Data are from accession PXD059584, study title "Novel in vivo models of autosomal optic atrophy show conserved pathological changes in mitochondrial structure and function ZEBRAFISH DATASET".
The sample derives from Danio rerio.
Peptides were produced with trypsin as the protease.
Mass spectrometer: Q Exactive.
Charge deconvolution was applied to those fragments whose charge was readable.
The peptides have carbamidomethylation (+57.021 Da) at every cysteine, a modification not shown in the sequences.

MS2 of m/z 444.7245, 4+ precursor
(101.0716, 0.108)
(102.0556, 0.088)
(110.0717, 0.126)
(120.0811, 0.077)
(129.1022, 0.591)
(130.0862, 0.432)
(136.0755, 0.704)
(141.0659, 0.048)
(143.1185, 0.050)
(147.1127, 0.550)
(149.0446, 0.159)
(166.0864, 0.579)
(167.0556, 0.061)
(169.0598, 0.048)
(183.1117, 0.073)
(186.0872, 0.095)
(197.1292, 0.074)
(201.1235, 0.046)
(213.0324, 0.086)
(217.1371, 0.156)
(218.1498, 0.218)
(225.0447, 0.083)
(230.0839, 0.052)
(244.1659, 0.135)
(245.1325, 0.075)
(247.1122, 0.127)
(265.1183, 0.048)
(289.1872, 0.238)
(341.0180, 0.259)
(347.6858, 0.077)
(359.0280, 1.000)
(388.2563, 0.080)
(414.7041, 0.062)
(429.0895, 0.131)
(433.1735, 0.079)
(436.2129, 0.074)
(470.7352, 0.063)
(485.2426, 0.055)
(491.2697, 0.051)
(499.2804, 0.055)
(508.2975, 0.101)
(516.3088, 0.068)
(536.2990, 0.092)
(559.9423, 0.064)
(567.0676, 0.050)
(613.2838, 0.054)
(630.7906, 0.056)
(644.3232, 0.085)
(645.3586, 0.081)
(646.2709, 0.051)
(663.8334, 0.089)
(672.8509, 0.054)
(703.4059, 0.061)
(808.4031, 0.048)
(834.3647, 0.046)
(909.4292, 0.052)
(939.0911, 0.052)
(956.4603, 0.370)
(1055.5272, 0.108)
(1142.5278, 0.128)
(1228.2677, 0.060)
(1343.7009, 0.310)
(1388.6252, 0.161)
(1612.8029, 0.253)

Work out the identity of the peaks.
101.07 = Q immonium; 102.06 = E immonium; 110.07 = H immonium; 129.10 = y1-H2O; 130.09 = y1-NH3; 136.08 = Y immonium; 147.11 = y1; 183.11 = b2-CH4SO; 201.12 = y2-NH3; 218.15 = y2; 247.11 = b2; 289.19 = y3; 388.26 = y4; 433.17 = b4; 499.28 = y5-NH3; 516.31 = y5; 630.79 = b10²⁺; 645.36 = y6; 663.83 = y11-NH3²⁺; 1343.70 = y11; 1388.63 = b11; 1612.80 = y14-CH4SO

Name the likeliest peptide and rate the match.
VM[Oxidation]ADIREHYEQVAAK
Conf.: 99%
Alternatives: none